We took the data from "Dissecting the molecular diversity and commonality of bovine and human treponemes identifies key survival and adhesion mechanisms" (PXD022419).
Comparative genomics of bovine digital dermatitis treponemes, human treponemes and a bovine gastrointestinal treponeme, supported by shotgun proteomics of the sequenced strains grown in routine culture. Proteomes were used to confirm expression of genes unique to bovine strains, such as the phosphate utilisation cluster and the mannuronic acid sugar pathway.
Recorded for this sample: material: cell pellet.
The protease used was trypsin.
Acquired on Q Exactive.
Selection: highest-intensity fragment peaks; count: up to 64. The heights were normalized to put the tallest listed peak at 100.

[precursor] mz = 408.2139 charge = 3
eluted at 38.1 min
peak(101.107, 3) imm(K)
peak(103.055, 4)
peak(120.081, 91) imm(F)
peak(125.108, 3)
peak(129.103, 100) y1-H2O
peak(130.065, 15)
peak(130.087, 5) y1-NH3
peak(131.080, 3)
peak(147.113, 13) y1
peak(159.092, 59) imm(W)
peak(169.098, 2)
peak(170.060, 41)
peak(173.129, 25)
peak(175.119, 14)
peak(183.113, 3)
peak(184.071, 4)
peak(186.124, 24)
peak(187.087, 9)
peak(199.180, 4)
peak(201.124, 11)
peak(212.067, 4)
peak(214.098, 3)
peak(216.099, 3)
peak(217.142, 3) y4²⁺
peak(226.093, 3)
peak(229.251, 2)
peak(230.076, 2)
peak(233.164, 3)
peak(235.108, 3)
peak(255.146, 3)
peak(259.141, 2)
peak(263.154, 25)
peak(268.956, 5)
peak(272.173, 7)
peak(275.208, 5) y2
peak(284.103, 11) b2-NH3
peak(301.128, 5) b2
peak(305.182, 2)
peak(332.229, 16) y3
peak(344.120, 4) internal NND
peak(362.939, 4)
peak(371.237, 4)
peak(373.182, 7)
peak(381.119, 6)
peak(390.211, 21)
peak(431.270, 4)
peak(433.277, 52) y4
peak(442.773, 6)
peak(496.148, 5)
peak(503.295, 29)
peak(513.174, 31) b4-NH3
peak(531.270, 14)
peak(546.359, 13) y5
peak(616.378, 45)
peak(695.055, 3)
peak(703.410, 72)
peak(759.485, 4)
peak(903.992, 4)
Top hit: WNNDFITGKK - 0.99
Mods: none | Theoretical neutral mass: 1221.6142 Da | Error: +4.6 ppm | Source protein: Extracellular solute-binding protein (HMPREF9195_01649, A0AA87TEN7) | Stretches of unproven order: W1-N2, N3-F5